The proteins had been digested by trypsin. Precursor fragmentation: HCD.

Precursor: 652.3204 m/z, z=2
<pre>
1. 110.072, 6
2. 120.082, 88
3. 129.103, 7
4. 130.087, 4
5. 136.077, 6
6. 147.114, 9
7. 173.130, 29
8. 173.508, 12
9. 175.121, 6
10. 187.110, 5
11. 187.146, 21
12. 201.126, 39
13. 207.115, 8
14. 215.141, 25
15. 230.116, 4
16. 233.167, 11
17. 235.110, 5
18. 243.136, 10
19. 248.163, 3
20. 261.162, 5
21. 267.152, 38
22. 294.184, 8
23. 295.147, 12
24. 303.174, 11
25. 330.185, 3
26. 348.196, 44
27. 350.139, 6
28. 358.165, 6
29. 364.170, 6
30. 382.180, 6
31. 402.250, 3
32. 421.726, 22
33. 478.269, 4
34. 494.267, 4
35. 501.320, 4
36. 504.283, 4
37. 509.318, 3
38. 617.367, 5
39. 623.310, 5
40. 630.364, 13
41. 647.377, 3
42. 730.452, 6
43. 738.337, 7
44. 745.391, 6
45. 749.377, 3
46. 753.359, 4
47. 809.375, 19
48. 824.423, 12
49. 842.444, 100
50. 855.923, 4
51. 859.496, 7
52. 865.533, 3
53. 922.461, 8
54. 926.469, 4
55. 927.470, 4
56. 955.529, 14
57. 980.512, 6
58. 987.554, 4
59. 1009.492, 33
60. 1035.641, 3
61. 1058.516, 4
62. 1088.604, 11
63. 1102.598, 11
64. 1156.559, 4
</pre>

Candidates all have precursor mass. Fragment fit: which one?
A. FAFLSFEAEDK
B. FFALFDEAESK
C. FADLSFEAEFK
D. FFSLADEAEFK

Candidate D, FFSLADEAEFK.

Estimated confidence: firm
Fragment assignments: 120.082 = F immonium; 129.103 = y1-H2O; 130.087 = y1-NH3; 147.114 = y1; 267.152 = a2; 294.184 = y2; 295.147 = b2; 330.185 = int. FSL-H2O; 348.196 = int. FSL; 364.170 = b3-H2O; 382.180 = b3; 494.267 = y4; 623.310 = y5; 738.337 = y6; 809.375 = y7; 922.461 = y8; 1009.492 = y9; 1156.559 = y10